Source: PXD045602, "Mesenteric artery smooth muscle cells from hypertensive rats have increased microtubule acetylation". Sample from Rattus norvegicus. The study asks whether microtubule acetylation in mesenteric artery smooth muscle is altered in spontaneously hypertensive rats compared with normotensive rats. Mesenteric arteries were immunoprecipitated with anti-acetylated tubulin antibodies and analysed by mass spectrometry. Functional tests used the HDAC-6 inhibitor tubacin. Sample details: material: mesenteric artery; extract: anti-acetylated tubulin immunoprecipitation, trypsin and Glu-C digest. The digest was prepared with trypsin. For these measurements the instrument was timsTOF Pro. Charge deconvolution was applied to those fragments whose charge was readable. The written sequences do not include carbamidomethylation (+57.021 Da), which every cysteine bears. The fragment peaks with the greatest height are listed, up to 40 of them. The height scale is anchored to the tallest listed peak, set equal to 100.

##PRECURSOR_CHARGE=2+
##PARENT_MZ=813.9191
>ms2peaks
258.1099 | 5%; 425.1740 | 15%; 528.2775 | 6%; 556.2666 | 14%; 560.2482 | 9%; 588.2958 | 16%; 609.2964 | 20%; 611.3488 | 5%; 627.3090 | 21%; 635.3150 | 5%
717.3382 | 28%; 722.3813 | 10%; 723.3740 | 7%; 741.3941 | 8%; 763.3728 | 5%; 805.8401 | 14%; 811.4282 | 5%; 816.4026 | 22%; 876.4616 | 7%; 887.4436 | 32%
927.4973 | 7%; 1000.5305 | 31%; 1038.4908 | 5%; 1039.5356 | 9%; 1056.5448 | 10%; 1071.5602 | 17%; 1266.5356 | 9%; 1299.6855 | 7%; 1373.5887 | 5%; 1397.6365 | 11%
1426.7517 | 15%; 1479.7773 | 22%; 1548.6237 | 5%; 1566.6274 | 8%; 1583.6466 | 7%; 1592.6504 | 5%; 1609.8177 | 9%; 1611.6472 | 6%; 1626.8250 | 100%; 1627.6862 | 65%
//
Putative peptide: EAGAGGLAIAVEGPSKAE (very high)
Molecular formula: C69H115N19O26; Monoisotopic mass: 1625.8261 Da; Matched intensity: 64%; Backbone bonds with an ion: 9 of 17; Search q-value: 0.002; Protein match: Filamin A (Flna, A0A8I5ZV49); Protein positions: 2265-2282; Residues whose order the peaks leave open: E1-A2, A4-L7, G13-A17
What each peak is: b3 = 258.1099, b6-H2O = 425.1740, a7 = 528.2775, b7 = 556.2666, y6 = 588.2958, b8-H2O = 609.2964, b8 = 627.3090, y7 = 717.3382, b9-H2O = 722.3813, b10 = 811.4282, y8 = 816.4026, y9 = 887.4436, y10 = 1000.5305, b12 = 1039.5356, y11 = 1071.5602, y16 = 1426.7517, b17 = 1479.7773, precursor = 1626.8250